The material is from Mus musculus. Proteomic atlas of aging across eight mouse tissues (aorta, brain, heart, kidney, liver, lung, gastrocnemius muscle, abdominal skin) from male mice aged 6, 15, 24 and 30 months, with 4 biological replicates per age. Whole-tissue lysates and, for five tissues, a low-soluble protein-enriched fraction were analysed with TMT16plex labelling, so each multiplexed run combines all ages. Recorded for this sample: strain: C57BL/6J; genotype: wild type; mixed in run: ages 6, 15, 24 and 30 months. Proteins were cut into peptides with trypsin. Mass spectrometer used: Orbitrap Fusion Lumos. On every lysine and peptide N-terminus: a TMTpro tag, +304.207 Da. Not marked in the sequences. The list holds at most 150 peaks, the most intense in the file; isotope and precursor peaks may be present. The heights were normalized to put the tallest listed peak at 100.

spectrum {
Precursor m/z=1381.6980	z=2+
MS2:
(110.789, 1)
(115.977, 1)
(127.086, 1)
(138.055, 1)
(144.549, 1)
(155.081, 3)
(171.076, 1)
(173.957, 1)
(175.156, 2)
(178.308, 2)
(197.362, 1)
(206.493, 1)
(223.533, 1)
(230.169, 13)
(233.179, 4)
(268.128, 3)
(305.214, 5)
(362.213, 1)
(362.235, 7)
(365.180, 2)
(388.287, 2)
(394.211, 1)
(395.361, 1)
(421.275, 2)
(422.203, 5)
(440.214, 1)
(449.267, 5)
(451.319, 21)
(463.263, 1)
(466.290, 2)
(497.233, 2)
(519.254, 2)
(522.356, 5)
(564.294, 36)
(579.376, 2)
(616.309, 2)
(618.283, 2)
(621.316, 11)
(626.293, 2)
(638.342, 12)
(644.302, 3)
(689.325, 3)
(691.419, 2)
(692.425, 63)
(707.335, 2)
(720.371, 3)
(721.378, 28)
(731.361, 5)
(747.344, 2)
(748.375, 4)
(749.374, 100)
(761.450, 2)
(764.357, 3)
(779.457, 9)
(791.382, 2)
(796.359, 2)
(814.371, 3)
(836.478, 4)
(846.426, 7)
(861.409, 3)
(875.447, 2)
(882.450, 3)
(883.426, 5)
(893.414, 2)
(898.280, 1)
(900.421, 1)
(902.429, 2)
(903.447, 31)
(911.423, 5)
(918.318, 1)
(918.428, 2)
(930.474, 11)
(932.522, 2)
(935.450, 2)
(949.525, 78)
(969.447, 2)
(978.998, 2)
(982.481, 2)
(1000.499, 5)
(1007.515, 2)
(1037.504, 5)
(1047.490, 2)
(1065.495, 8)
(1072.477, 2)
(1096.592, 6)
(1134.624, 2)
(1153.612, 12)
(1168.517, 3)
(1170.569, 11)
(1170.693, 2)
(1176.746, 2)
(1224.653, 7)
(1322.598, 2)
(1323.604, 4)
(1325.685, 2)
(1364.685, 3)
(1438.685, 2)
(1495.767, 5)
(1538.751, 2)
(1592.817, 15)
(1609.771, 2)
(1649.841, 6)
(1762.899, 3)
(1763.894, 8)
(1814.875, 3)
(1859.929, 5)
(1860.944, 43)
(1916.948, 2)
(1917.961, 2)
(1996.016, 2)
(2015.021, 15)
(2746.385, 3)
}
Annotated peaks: 451.319 [y1 +K]; 522.356 [y2 +A]; 579.376 [y3 +G]; 692.425 [y4 +P[Oxidation]]; 779.457 [y5 +S]; 836.478 [y6 +G]; 949.525 [y7 +P[Oxidation]]; 1096.592 [y8 +F]; 1153.612 [y9 +G]; 1224.653 [y10 +A]; 1495.767 [y13 +P[Oxidation]GT]; 1592.817 [y14 +P]; 1649.841 [y15 +G]; 1762.899 [y16 +P[Oxidation]]; 1859.929 [y17 +P]; 930.474 [y17++]; 1916.948 [y18 +G]; 1007.515 [y19++ +P]; 362.235 [b1 +G]; 449.267 [b2 +S]; 564.294 [b3 +D]; 621.316 [b4 +G]; 749.374 [b5 +Q]; 846.426 [b6 +P]; 903.447 [b7 +G]; 1000.499 [b8 +P]; 1170.569 [b10 +P[Oxidation]G]; 1609.771 [b15]; 761.450 [y5-H2O]; 1996.016 [y19-H2O]; 731.361 [b5-H2O]; 982.481 [b8-H2O]; 421.275 [a2]; 721.378 [a5]; 875.447 [a7]; 127.086 [int(PG-CO)]; 155.081 [int(PG)]; 171.076 [int(P[Oxidation]G)]; 268.128 [int(GPP[Oxidation])]; 365.180 [int(PGPP[Oxidation])]; 422.203 [int(PGPP[Oxidation]G)]; 440.214 [int(PP[Oxidation]GTA)]; 497.233 [int(PP[Oxidation]GTAG)]; 519.254 [int(PGPP[Oxidation]GP)]; 305.214 [whole tag]; 1917.961 [y18 isotope]
Top candidate: GSDGQPGPP[Oxidation]GPP[Oxidation]GTAGFP[Oxidation]GSP[Oxidation]GAK
Estimated confidence: 75%
Next best: none close
Precursor neutral mass: 2761.381 Da